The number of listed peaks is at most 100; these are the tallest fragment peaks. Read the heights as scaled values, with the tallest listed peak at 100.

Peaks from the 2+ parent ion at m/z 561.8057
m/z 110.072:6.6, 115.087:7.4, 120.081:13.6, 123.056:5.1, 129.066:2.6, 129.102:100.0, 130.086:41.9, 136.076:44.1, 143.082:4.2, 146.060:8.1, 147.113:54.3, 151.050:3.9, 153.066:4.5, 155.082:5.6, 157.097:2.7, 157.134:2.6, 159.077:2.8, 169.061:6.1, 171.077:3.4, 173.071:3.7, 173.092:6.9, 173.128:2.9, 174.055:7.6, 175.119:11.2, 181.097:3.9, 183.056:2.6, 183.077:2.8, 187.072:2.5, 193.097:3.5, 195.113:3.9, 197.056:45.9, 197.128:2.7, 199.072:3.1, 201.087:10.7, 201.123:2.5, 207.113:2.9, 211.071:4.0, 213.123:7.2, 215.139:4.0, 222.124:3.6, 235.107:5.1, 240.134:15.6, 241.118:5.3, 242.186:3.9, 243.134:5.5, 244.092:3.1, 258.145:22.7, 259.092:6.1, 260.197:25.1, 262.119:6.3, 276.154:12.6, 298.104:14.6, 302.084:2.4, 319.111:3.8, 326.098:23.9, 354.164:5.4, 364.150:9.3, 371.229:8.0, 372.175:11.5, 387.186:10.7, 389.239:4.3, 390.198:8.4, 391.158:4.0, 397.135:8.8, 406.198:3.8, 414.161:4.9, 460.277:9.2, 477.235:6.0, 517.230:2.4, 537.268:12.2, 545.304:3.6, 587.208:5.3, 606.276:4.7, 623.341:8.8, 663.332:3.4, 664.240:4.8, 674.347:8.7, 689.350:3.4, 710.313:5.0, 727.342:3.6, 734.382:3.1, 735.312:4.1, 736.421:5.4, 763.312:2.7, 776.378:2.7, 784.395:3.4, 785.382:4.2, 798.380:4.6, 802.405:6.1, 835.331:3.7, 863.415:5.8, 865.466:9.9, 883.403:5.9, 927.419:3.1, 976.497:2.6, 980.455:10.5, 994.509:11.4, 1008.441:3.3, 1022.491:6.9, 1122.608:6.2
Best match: KEELYAELK (0.99)
Monoisotopic mass: 1121.5968 Da; Intensity explained: 49%; Bond coverage: 8 of 8; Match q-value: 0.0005
What each peak is:
m/z 129.102: y1-H2O
m/z 130.086: y1-NH3
m/z 136.076: immonium Y
m/z 147.113: y1
m/z 240.134: b2-H2O
m/z 241.118: b2-NH3
m/z 242.186: y2-H2O
m/z 258.145: b2
m/z 260.197: y2
m/z 354.164: internal EEL-H2O
m/z 364.150: internal YAE
m/z 371.229: y3-H2O
m/z 372.175: internal EEL
m/z 387.186: b3
m/z 389.239: y3
m/z 406.198: internal ELY
m/z 460.277: y4
m/z 477.235: internal ELYA
m/z 623.341: y5
m/z 663.332: b5
m/z 736.421: y6
m/z 863.415: b7
m/z 865.466: y7
m/z 976.497: b8
m/z 994.509: y8
m/z 1122.608: p

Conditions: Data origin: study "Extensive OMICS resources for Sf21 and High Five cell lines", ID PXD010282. The study covers Spodoptera frugiperda and Trichoplusia ni. Conditions of this sample: strain: Sf21; material: cells; extract: tryptic peptides, high pH reversed-phase prefractionated; method: MaxQuant Andromeda peak list, HCD FTMS. Proteolytic enzyme: trypsin. Fragments with a clear isotope pattern were recalculated as singly charged ions.